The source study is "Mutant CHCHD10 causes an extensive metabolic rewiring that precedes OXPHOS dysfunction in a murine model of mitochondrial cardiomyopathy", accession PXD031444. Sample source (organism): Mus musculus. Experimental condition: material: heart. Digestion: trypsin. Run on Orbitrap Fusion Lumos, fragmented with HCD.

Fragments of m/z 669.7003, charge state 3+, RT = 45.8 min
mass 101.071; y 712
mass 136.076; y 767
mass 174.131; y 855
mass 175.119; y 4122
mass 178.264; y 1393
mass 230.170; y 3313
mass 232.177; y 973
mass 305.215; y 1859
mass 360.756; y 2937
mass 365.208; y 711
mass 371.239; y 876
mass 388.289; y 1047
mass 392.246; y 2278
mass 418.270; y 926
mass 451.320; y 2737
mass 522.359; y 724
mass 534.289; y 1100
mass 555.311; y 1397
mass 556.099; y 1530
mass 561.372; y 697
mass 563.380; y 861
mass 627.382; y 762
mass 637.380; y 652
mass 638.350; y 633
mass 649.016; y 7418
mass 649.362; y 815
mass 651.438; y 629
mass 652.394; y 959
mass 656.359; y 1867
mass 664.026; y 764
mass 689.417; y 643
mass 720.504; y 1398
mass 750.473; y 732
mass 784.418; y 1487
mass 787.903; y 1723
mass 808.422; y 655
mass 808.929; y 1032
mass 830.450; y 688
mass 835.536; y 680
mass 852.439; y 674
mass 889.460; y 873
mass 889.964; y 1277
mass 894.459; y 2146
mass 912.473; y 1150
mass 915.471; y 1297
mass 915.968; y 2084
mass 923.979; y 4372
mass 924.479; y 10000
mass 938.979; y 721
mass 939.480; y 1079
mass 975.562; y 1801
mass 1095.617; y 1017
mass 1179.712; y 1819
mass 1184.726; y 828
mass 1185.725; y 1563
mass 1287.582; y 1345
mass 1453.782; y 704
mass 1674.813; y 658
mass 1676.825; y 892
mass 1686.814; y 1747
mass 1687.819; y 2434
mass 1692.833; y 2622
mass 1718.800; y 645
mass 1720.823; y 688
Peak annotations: y1 (175.12), y3 (720.50), y3^2+ (360.76), y4 (835.54), y4^2+ (418.27), y6 (1095.62), y10^2+ (808.42), b1 (392.25), b2 (555.31), b3 (656.36), b4 (784.42), b5 (912.47), b8 (1287.58), b3-H2O (638.35), b5-H2O (894.46), precursor-NH3^3+ (664.03), imm. Q (101.07), imm. Y (136.08), tag ion (305.22), y10^2+ M+1 (808.93)
Top candidate: [+304.2071]-SYTQQMEDLK[+304.2071]R [high, 99%]
PTMs: a TMTpro tag on the N-terminus and a TMTpro tag on K10; Molecular formula: C74[13C]14H145N19[15N]4O27S; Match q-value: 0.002; Protein: Myosin-6 (Myh6, Q02566); Position in protein: 1309-1319; Measured neutral mass: 2006.079 Da; Termini: one end was not made by the enzyme